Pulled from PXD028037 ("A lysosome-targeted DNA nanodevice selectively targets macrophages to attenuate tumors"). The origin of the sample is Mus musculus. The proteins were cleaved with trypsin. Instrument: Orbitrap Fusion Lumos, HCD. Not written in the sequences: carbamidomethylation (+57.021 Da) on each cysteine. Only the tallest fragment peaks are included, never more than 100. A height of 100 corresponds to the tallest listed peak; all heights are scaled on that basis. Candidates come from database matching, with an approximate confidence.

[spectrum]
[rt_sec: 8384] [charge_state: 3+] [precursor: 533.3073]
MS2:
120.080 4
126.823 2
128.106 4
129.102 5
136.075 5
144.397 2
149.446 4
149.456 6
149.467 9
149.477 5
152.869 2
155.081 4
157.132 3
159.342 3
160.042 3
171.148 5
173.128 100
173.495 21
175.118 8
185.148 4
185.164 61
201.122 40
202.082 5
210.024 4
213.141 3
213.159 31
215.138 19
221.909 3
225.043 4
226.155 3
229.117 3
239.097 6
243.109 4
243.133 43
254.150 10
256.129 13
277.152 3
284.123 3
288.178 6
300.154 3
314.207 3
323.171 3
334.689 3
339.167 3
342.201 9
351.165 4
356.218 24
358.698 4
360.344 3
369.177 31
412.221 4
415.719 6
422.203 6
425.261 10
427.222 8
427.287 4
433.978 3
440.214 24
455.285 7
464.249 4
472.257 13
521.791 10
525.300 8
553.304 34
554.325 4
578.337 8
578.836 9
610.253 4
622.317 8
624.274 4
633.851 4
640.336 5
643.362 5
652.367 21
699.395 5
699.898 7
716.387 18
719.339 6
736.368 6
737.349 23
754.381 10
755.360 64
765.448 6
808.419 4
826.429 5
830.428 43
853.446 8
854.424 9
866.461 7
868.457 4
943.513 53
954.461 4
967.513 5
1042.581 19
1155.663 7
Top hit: TVLELVINYQHLR
How sure: confident, 99%
PTMs: none
Chemical formula: C73H120N20O20
Calculated mass: 1596.8988 Da
Intensity explained: 38%
Bond coverage: 9 of 12
Observed mass: 1596.900 Da
Peaks accounted for: a2 (173.128), y7 (943.513), y6 (830.428), b2 (201.122), internal LEL (356.218), y8 (1042.581), y5 (716.387), y7²⁺ (472.257), y3 (425.261), y8²⁺ (521.791), y9²⁺ iso1 (578.836), internal VLE (342.201), y1 (175.118), y9²⁺ (578.337), y9 (1155.663), y11²⁺ iso1 (699.898), internal VLEL (455.285), y6²⁺ (415.719), imm Y (136.075), y11²⁺ (699.395), y10-H2O²⁺ (633.851), y5²⁺ (358.698), b3 (314.207)